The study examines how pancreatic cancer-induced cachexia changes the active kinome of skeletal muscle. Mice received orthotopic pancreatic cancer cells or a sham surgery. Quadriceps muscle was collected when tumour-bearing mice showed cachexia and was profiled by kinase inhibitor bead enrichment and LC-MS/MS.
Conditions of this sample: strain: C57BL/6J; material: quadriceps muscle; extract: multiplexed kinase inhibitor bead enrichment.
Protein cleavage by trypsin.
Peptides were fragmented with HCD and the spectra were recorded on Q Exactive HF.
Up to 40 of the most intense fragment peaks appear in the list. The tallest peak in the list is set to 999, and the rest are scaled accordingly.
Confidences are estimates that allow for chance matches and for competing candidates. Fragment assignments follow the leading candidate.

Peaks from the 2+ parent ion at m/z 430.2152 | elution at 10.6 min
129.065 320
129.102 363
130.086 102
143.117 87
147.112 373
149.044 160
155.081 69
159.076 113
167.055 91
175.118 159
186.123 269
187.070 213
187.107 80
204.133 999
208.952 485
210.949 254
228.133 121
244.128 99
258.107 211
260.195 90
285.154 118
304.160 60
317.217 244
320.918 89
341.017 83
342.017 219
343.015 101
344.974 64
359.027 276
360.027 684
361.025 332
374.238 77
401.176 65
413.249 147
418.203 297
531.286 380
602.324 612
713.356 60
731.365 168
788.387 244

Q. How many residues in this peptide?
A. 8 residues.

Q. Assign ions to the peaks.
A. 175.12 is y1 | 304.16 is y2 | 418.20 is y3 | 531.29 is y4 | 602.32 is y5 | 731.37 is y6 | 788.39 is y7 | 129.07 is b2 | 258.11 is b3 | 401.18 is y3-NH3 | 713.36 is y6-H2O

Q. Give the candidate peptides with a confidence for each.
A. AGEALNER (0.99)